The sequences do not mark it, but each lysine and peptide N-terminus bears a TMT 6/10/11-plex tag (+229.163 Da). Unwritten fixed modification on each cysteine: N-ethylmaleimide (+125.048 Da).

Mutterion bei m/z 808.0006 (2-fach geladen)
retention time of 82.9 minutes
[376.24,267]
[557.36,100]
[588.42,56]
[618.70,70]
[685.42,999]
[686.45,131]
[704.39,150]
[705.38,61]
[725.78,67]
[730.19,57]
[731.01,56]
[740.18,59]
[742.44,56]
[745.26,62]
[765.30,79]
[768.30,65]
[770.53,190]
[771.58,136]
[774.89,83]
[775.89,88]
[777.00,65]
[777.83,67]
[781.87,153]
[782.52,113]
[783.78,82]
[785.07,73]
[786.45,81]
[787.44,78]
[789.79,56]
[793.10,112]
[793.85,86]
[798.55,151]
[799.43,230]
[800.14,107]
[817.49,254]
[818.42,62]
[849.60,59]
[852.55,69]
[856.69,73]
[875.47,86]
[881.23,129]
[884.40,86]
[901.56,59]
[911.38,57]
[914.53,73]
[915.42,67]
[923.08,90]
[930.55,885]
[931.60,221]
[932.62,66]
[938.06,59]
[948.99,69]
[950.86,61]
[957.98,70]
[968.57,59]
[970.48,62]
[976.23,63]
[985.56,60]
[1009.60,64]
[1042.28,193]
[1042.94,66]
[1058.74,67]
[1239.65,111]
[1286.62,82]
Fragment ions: 376.24 -> y1, 588.42 -> y3, 685.42 -> y4, 798.55 -> y5, 1058.74 -> y7, 1286.62 -> y9, 557.36 -> b3, 704.39 -> b4, 817.49 -> b5, 930.55 -> b6, 1239.65 -> b9, 1009.60 -> b7-H2O, 705.38 -> b4 13C, 818.42 -> b5 13C, 931.60 -> b6 13C
Possible identities:
* VVEFLLPPDK (99%)
PTMs: only the fixed ones; Elemental formula: C72[13C]8H129N13[15N]2O19; Explained intensity: 46%; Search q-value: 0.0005; Source protein: Perilipin-1 (Plin1, Q8CGN5)

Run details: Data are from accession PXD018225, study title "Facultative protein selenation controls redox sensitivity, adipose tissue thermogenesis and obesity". organism=Mus musculus. The digestion used trypsin. The mass spectrometer used was LTQ Orbitrap Velos, with CID as the fragmentation method. Expect fragment mass errors of up to 0.5 m/z.